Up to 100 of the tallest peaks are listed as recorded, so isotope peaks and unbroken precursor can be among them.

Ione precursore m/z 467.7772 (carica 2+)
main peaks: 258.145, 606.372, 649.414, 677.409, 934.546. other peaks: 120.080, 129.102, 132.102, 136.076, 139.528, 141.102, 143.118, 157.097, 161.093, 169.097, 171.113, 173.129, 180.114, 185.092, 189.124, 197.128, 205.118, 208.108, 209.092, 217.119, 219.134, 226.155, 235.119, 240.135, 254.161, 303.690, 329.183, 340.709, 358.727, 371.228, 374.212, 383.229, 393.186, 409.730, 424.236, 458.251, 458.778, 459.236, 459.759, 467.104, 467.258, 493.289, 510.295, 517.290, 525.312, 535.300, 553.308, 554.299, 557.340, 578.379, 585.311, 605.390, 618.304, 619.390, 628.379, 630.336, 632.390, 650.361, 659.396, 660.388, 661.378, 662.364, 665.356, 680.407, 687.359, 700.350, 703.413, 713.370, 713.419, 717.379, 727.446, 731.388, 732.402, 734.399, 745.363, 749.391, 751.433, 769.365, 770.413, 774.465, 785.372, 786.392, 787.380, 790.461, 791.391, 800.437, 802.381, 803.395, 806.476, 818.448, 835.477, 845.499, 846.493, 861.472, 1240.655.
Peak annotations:
ion	m/z
y2	161.093
y3-H2O	240.135
b2	254.161
y3	258.145
b6(2+)	303.690
y4	329.183
b5	493.289
a6	578.379
b6	606.372
a7	649.414
b7-H2O	659.396
b7-NH3	660.388
b7	677.409
b8	774.465
b9	845.499
prec	934.546
ID: RPAPALAPAA [0.99]
PTMs: none | Calculated monoisotopic mass: 933.5396 Da | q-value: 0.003 | Protein match: Calsyntenin-1 (CLSTN1, O94985) | Location: 4-13 | Taxon: Homo sapiens | Measured neutral mass: 933.540 Da | Residues the ladder does not order: R1-P2, A3-A5

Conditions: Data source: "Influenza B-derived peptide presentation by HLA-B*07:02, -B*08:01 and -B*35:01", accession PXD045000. Sample organism: Homo sapiens. The sample: strain: C1R.B*07:02; material: B-lymphoblastoid cells; genotype: transfected with HLA-B*07:02; treatment: uninfected; extract: HLA class I peptides immunopurified with W6/32 antibody; fraction: pool 9. Protease digestion: not performed. Acquisition was done on Q Exactive.